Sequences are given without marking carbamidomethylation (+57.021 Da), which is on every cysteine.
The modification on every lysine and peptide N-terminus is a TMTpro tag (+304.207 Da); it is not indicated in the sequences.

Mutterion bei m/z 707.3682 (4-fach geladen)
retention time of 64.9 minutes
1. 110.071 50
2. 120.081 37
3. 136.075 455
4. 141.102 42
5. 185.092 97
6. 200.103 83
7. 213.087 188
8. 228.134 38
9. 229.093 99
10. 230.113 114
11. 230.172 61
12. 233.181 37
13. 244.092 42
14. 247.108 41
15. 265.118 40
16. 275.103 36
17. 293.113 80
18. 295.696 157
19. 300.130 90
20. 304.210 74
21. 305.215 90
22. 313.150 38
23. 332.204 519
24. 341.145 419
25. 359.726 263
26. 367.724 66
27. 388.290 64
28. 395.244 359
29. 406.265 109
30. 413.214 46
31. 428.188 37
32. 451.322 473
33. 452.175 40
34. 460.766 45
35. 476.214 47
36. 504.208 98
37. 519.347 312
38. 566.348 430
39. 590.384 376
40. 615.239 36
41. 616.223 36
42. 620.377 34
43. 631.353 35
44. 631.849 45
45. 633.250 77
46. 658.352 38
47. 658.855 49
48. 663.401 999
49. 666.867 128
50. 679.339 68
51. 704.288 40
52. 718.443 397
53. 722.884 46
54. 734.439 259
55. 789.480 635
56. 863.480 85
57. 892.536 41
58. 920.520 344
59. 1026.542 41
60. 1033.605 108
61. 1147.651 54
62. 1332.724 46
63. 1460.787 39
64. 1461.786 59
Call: TLAQAMLNNAQPDQYEAPDK
Confidence in the match: 99%
Modified residues: only the fixed ones
Calculated monoisotopic mass: 2825.4515 Da
Explained intensity: 79%
Cleavages seen: 16 of 19
Residues whose order the peaks leave open: N9-A10, P12-Q14
Matched peaks:
451.32	y(1)
566.35	y(2)
663.40	y(3)
332.20	y(3)²⁺
734.44	y(4)
367.72	y(4)²⁺
863.48	y(5)
1026.54	y(6)
406.27	b(1)
519.35	b(2)
590.38	b(3)
718.44	b(4)
789.48	b(5)
920.52	b(6)
1033.61	b(7)
1147.65	b(8)
1332.72	b(10)
1460.79	b(11)
185.09	internal PD-CO
200.10	internal AQ
213.09	internal PD
228.13	internal LN
229.09	internal NN
244.09	internal DQ
265.12	internal YE-CO
275.10	internal YE-H2O
293.11	internal YE
300.13	internal NNA
341.15	internal QPD
413.21	internal LNNA
428.19	internal NNAQ
504.21	internal PDQY
633.25	internal PDQYE
704.29	internal PDQYEA
136.08	immonium Y
305.22	tag ion
1461.79	b(11) isotope

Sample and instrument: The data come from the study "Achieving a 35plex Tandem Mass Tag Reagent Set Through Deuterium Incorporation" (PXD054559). Sampled organism(s): Homo sapiens. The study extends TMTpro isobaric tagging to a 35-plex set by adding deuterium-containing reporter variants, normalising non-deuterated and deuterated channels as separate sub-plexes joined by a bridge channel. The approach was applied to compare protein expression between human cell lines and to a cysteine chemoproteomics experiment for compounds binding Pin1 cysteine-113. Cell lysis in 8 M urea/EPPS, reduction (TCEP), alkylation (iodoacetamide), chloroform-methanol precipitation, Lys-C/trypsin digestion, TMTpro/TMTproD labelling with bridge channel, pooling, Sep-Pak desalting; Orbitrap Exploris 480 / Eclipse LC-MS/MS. The sample: material: cells. enzyme=trypsin. Fragment ions were generated by HCD.